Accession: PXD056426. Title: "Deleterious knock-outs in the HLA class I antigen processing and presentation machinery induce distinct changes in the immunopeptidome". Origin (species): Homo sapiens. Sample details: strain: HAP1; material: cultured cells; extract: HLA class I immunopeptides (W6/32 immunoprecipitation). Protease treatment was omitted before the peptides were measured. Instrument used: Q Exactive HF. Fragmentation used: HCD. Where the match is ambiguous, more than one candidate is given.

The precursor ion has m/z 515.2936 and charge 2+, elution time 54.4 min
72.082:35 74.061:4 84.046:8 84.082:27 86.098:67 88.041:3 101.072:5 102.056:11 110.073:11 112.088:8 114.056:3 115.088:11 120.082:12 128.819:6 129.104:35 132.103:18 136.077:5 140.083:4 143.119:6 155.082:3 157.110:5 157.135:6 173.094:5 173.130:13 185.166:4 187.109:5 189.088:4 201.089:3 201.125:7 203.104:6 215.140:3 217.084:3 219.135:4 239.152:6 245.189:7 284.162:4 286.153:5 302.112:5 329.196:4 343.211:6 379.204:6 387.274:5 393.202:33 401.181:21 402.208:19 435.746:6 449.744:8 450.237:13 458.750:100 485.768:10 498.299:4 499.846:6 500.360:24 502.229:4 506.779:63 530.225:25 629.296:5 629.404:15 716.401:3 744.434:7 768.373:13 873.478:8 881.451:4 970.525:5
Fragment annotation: 72.082 (Imm-V), 84.046 (Imm-E-H2O), 86.098 (Imm-L/I), 88.041 (Imm-D), 102.056 (Imm-E), 112.088 (Imm-R-NH3), 132.103 (y1), 245.189 (y2), 286.153 (b2), 393.202 (b6 2+), 401.181 (b3), 449.744 (b7 2+), 500.360 (y4), 502.229 (a4), 506.779 (precursor-NH3 2+), 530.225 (b4), 629.296 (b5), 629.404 (y5), 744.434 (y6), 768.373 (b6-NH3), 873.478 (y7), 881.451 (b7-NH3)
Peptide: REDEVRLL (very high, 99%)
PTMs: none; Calculated mass: 1028.5615 Da; Mass error: +10.9 ppm; Cleavages seen: 7 of 7; From protein: Nuclear pore complex protein Nup107 (NUP107, P57740); Order not fixed by the main ion series: none